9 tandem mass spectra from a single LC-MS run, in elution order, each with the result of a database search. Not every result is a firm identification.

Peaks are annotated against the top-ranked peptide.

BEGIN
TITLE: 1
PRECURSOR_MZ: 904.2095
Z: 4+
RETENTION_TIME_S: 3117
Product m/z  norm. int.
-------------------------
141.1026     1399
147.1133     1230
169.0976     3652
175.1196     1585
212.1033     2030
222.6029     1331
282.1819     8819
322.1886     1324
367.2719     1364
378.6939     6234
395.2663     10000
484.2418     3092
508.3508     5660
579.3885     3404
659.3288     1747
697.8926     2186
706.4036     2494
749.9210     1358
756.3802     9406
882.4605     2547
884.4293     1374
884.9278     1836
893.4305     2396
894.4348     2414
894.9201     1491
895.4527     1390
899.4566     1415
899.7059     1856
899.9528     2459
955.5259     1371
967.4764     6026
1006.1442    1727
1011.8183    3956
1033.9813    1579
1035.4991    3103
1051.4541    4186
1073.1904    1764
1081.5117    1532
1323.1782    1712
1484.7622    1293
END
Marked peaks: 175.1196 -> y1 +R, 659.3288 -> y5, 756.3802 -> y6 +P, 378.6939 -> y6++, 967.4764 -> y8 +PN, 484.2418 -> y8++, 1081.5117 -> y9 +N, 1011.8183 -> y27+++, 1035.4991 -> y28+++ +A, 1073.1904 -> y29+++ +L, 899.7059 -> prec-H2O++++, 899.9528 -> prec-NH3++++, 282.1819 -> LAP internal, 395.2663 -> LLAP internal
Possible peptides:
1. (ac)-AGLLLAPGHQGPQRPVKDEPQDGENPNPPNWSR, probability 90%

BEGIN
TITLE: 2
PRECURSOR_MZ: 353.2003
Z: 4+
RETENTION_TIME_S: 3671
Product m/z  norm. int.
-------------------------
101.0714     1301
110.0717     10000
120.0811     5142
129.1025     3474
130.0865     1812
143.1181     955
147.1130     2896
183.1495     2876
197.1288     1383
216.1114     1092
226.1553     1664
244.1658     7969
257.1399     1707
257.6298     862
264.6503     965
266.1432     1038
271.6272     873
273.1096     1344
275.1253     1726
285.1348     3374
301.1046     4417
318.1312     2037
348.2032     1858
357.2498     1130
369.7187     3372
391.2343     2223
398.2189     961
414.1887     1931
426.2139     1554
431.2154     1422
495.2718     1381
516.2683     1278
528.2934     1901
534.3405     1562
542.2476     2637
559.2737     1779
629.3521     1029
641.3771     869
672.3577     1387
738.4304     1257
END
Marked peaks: 147.1130 -> y1 +K, 244.1658 -> y2 +P, 391.2343 -> y3 +F, 528.2934 -> y4 +H, 264.6503 -> y4++, 641.3771 -> y5 +I, 738.4304 -> y6 +P, 369.7187 -> y6++, 318.1312 -> b2 +(carb)-HH, 431.2154 -> b3 +L, 216.1114 -> b3++, 559.2737 -> b4 +Q, 672.3577 -> b5 +I, 257.1399 -> b6+++ +P, 129.1025 -> y1-H2O, 130.0865 -> y1-NH3, 226.1553 -> y2-H2O, 542.2476 -> b4-NH3, 271.6272 -> b4-NH3++, 285.1348 -> HF internal, 348.2032 -> PIH internal, 398.2189 -> IHF internal, 495.2718 -> PIHF internal, 101.0714 -> immonium Q, 110.0717 -> immonium H, 120.0811 -> immonium F
Possible peptides:
1. (carb)-HHLQIPIHFPK, probability 99%

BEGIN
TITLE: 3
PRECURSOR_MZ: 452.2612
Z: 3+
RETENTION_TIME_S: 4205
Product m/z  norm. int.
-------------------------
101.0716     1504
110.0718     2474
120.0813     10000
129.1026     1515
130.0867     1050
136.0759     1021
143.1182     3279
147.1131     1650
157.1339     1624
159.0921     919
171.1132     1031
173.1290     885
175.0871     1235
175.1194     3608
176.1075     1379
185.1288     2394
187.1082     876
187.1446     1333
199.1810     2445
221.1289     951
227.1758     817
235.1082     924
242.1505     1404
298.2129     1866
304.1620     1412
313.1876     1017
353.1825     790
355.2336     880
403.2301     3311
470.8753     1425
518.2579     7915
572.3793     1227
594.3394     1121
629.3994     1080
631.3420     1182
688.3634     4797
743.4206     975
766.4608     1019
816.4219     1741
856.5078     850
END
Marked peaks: 175.1194 -> y1 +R, 304.1620 -> y2 +E, 403.2301 -> y3 +V, 518.2579 -> y4 +D, 631.3420 -> y5 +L, 688.3634 -> y6 +G, 816.4219 -> y8 +GA, 185.1288 -> b2 +LA, 298.2129 -> b3 +L, 157.1339 -> a2, 242.1505 -> AGL internal, 355.2336 -> LLQ internal, 101.0716 -> immonium Q
Possible peptides:
1. LALLQGAGLDVER, probability 99%

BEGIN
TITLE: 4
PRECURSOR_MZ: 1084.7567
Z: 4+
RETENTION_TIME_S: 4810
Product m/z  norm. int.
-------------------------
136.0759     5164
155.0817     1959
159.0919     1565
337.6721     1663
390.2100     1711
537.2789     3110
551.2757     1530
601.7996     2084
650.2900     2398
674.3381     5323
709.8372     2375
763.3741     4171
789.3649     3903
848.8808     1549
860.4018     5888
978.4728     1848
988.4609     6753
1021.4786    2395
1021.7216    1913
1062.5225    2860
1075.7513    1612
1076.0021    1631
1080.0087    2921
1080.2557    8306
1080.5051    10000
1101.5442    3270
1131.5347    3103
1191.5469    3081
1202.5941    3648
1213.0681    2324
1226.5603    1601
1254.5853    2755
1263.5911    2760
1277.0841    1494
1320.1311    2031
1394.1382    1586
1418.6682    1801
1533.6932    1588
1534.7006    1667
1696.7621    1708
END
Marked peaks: 390.2100 -> y3 +NTR, 537.2789 -> y4 +F, 674.3381 -> y5 +H, 337.6721 -> y5++, 789.3649 -> y6 +D, 860.4018 -> y7 +A, 988.4609 -> y8 +Q, 1101.5442 -> y9 +L, 551.2757 -> y9++, 1202.5941 -> y10 +T, 601.7996 -> y10++, 1418.6682 -> y12 +SE, 709.8372 -> y12++, 1533.6932 -> y13 +D, 1696.7621 -> y14 +Y, 848.8808 -> y14++, 1226.5603 -> y21++, 1277.0841 -> y22++ +T, 1394.1382 -> y24++ +PH, 1191.5469 -> y31+++, 155.0817 -> b2 +GP, 650.2900 -> b7, 763.3741 -> b8 +L, 1062.5225 -> b11 +GEI, 1131.5347 -> b22++, 1213.0681 -> b23++ +Y, 1263.5911 -> b24++ +T, 1320.1311 -> b25++ +I, 1254.5853 -> b24-H2O++, 1080.0087 -> prec-H2O++++, 1080.2557 -> prec-NH3++++, 136.0759 -> immonium Y, 159.0919 -> immonium W, 1080.5051 -> prec-NH3++++ isotope, 1534.7006 -> y13 isotope
Possible peptides:
1. GPVGDSHLGEIWVNSPHTASGYYTIYDSETLQADHFNTR as its M+1 isotope, probability 90%

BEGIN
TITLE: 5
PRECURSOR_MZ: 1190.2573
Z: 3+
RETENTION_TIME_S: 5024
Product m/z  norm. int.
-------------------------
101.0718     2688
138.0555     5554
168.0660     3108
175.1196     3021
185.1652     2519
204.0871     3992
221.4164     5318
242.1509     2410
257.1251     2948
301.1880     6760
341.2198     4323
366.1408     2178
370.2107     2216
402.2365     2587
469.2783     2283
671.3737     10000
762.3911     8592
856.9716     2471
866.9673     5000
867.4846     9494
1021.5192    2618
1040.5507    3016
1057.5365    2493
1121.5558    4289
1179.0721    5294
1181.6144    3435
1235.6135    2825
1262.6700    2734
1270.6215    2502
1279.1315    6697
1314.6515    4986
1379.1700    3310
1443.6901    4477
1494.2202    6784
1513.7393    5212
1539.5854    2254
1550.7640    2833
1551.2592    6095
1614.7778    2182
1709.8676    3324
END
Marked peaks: 175.1196 -> y1 +R, 762.3911 -> y13++, 1021.5192 -> y18++, 1121.5558 -> y20++ +EA, 1179.0721 -> y21++ +D, 1235.6135 -> y22++ +L, 1279.1315 -> y23++ +S, 1314.6515 -> y24++ +A, 1379.1700 -> y25++ +E, 1443.6901 -> y26++ +E, 1494.2202 -> y27++ +T, 1550.7640 -> y28++ +L, 341.2198 -> b3 +VLQ, 469.2783 -> b4 +Q, 1614.7778 -> b15, 1270.6215 -> y23-NH3++, 185.1652 -> a2, 242.1509 -> LQ internal, 257.1251 -> QQ internal, 370.2107 -> LQQ internal, 101.0718 -> immonium Q, 1551.2592 -> y28++ isotope
Possible peptides:
1. VLQQLTEEASLDEASGFNIPAEQASRPWTQPR, probability 90%

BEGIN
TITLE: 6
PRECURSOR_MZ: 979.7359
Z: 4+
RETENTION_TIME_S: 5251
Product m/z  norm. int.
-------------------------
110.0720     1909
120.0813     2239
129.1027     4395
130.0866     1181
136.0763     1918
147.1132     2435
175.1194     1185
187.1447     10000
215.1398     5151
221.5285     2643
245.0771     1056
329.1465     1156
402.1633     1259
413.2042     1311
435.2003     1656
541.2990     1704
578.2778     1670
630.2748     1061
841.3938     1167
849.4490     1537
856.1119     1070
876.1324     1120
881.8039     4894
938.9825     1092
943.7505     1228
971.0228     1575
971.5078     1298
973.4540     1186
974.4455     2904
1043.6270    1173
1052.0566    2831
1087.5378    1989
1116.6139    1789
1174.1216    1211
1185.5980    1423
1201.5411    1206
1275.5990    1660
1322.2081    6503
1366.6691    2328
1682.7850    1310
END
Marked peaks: 147.1132 -> y1 +K, 1043.6270 -> y8, 1052.0566 -> y18++, 849.4490 -> y22+++, 1322.2081 -> y23++ +P, 881.8039 -> y23+++, 215.1398 -> b2 +TL, 129.1027 -> y1-H2O, 130.0866 -> y1-NH3, 187.1447 -> a2, 245.0771 -> EN(deam) internal, 329.1465 -> QEA internal, 413.2042 -> PSLD internal, 541.2990 -> PSLDK internal, 110.0720 -> immonium H, 136.0763 -> immonium Y
Possible peptides:
1. TLEN(deam)DEEQEALPSLDKPGWYSQGNAVHLYELLKK, probability 40%
2. TLENDEEQ(deam)EALPSLDKPGWYSQGNAVHLYELLKK, probability 20%

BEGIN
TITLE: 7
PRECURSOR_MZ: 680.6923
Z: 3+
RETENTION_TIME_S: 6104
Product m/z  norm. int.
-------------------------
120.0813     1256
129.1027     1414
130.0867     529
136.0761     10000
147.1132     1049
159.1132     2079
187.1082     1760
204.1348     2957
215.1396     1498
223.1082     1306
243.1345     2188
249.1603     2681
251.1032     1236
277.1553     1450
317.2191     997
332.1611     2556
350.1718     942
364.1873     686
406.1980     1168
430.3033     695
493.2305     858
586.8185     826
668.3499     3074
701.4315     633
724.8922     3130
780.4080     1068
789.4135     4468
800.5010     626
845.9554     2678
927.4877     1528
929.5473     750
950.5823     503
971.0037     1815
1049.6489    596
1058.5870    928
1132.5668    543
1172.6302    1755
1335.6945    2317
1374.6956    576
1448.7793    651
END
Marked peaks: 147.1132 -> y1 +K, 204.1348 -> y2 +G, 317.2191 -> y3 +L, 159.1132 -> y3++, 430.3033 -> y4 +L, 701.4315 -> y6 +RD, 800.5010 -> y7 +V, 929.5473 -> y8 +E, 1058.5870 -> y9 +E, 1172.6302 -> y10 +N, 586.8185 -> y10++, 1335.6945 -> y11 +Y, 668.3499 -> y11++, 1448.7793 -> y12 +I, 724.8922 -> y12++, 789.4135 -> y13++ +E, 845.9554 -> y14++ +L, 927.4877 -> y15++ +Y, 971.0037 -> y16++ +S, 187.1082 -> b2 +VS, 350.1718 -> b3 +Y, 129.1027 -> y1-H2O, 130.0867 -> y1-NH3, 780.4080 -> y13-H2O++, 332.1611 -> b3-H2O, 215.1396 -> LE-CO internal, 223.1082 -> SY-CO internal, 243.1345 -> LE internal, 249.1603 -> YL-CO internal, 251.1032 -> SY internal, 277.1553 -> YL internal, 364.1873 -> SYL internal, 406.1980 -> YLE internal, 493.2305 -> SYLE internal, 136.0761 -> immonium Y
Possible peptides:
1. VSYLEIYNEEVRDLLGK, probability 99%

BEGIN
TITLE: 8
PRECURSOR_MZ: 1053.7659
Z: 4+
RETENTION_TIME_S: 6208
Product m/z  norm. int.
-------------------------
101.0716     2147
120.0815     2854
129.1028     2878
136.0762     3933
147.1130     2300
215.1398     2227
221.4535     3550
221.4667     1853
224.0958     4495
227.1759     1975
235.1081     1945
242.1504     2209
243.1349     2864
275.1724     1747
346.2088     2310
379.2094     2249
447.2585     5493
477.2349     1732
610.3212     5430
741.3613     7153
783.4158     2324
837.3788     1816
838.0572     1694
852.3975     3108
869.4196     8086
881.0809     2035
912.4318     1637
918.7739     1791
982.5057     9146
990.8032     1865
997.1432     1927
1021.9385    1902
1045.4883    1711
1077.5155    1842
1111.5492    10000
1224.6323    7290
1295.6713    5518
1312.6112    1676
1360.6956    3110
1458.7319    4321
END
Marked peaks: 147.1130 -> y1 +K, 275.1724 -> y2 +Q, 346.2088 -> y3 +A, 447.2585 -> y4 +T, 610.3212 -> y5 +Y, 741.3613 -> y6 +M, 869.4196 -> y7 +Q, 982.5057 -> y8 +I, 1111.5492 -> y9 +E, 1224.6323 -> y10 +L, 1295.6713 -> y11 +A, 1458.7319 -> y12 +Y, 242.1504 -> b2 +QL, 379.2094 -> b3 +H, 129.1028 -> y1-H2O, 852.3975 -> y7-NH3, 101.0716 -> a1, 215.1398 -> LE-CO internal, 227.1759 -> LL internal, 235.1081 -> YA internal, 243.1349 -> LE internal, 477.2349 -> EIYA internal, 136.0762 -> immonium Y
Possible peptides:
1. QLHQSC(cam)QTDDGEDDLKKGTQLLEIYALEIQMYTAQK as its M+1 isotope, probability 90%

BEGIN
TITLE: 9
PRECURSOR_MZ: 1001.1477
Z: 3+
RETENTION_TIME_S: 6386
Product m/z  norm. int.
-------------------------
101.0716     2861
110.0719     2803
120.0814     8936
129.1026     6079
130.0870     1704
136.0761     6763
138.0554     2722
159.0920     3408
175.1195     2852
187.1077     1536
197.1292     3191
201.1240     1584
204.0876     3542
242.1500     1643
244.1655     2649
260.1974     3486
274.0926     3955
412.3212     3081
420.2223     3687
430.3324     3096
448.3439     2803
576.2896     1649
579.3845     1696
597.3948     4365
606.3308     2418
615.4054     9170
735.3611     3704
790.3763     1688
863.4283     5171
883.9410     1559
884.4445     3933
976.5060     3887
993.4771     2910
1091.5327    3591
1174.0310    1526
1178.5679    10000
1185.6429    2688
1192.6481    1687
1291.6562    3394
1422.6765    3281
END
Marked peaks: 175.1195 -> y1 +R, 420.2223 -> y4 +ASS, 606.3308 -> y6 +SV, 735.3611 -> y7 +E, 863.4283 -> y8 +Q, 976.5060 -> y9 +L, 1091.5327 -> y10 +D, 1178.5679 -> y11 +S, 1291.6562 -> y12 +L, 1422.6765 -> y13 +M, 187.1077 -> b2 +VS, 101.0716 -> immonium Q, 110.0719 -> immonium H
Possible peptides:
1. VSADGSQEPTHDILQMLSDLQESVASSR as its M+1 isotope, probability 90%

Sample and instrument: The sample derives from Homo sapiens. Conditions of this sample: material: bladder tissue; method: LC-MS/MS, Q Exactive HF. Digest: trypsin. Dissociation method: HCD.